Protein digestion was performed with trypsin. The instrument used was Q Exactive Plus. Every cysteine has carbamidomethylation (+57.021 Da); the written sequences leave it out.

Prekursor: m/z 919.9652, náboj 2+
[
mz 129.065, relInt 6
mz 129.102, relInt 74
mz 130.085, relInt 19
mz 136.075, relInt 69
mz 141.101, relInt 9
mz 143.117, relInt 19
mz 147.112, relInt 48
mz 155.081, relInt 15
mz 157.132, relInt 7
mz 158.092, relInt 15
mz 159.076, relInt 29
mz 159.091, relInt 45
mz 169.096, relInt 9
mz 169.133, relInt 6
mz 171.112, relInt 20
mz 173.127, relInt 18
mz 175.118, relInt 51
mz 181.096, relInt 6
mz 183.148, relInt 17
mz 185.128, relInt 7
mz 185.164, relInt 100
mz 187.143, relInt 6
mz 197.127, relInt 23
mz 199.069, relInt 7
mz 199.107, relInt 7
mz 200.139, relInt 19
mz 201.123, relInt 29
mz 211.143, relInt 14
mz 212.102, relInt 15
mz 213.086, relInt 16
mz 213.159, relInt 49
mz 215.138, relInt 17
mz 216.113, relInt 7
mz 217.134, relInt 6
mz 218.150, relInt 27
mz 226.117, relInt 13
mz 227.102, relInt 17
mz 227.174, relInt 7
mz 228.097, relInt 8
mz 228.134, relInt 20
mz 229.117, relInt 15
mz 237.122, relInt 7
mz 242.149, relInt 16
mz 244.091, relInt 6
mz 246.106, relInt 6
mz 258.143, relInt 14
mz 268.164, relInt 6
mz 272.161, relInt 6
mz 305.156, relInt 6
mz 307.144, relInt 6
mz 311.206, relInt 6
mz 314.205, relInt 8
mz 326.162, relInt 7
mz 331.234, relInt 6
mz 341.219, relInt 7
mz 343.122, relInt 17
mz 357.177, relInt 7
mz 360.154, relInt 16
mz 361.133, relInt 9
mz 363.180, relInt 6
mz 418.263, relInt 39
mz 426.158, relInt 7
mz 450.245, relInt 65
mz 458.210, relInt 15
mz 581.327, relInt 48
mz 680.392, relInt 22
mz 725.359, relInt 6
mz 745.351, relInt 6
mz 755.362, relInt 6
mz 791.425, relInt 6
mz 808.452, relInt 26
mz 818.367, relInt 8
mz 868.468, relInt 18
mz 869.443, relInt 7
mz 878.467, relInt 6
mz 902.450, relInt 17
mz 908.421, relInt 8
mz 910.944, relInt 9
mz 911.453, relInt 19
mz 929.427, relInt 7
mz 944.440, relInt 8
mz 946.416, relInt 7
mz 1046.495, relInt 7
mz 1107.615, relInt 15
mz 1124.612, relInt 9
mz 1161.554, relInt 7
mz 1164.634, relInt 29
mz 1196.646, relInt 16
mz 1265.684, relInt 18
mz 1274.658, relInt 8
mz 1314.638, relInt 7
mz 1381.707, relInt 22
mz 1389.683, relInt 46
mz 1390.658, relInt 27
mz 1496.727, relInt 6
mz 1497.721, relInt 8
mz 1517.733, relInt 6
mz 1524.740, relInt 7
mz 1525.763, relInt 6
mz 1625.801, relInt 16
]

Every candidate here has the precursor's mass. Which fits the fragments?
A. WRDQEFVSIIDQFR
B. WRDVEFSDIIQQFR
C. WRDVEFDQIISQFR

(A)

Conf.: 0.99
Explained peaks: y3 450.245, y1 175.118, b11 1389.683, immonium W 159.091, y11 1381.707, p-NH3^2 911.453, y1-NH3 158.092, b3 458.210, y9 1124.612, p-H2O^2 910.944, int SII 314.205, y12+i 1497.721, b10 1274.658, b7-NH3 944.440, b9 1161.554, int IDQ 357.177, b2-NH3 326.162, y12 1496.727, y7 878.467, b12 1517.733, y2-NH3 305.156